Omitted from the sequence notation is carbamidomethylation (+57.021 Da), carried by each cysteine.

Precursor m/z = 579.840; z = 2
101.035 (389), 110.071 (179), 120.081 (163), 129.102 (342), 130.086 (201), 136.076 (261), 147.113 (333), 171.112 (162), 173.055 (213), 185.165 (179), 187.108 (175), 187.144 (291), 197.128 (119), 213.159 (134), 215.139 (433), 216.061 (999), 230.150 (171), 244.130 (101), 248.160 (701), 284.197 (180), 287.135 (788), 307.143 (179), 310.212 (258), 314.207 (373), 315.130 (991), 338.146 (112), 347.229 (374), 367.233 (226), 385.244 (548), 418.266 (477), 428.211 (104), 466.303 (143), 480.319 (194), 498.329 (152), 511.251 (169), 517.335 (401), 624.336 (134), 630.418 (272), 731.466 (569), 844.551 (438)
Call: [+43.0058]-GDVLTIVAVTK
Conf.: 99%
Chemical formula: C51H91N13O17 | Explained intensity: 81% | Backbone bonds with an ion: 10 of 10 | Taxon: Homo sapiens | Measured neutral mass: 1157.665 Da | Stretches of unproven order: none
Labelled peaks:
101.035 389 b1
110.071 179 none
120.081 163 none
129.102 342 y1-H2O
130.086 201 y1-NH3
136.076 261 none
147.113 333 y1
171.112 162 int. VA
173.055 213 none
185.165 179 int. VL-CO
187.108 175 none
187.144 291 int. LT-CO
197.128 119 int. LT-H2O
213.159 134 int. VL
215.139 433 int. LT
216.061 999 b2
230.150 171 y2-H2O
244.130 101 none
248.160 701 y2
284.197 180 int. IVA
287.135 788 a3
307.143 179 none
310.212 258 none
314.207 373 int. VLT
315.130 991 b3
338.146 112 none
347.229 374 y3
367.233 226 none
385.244 548 int. TIVA
418.266 477 y4
428.211 104 b4
466.303 143 none
480.319 194 none
498.329 152 none
511.251 169 b5-H2O
517.335 401 y5
624.336 134 b6-H2O
630.418 272 y6
731.466 569 y7
844.551 438 y8

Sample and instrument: Species sampled: Homo sapiens. Experimental condition: clinical group: histologically normal; time: adult; material: CD4+ T cells; extract: basic reversed-phase peptide fractionation; method: basic reversed-phase fractionation, LTQ Orbitrap Velos; fraction: 19. Enzyme: trypsin. Fragmentation was carried out by HCD.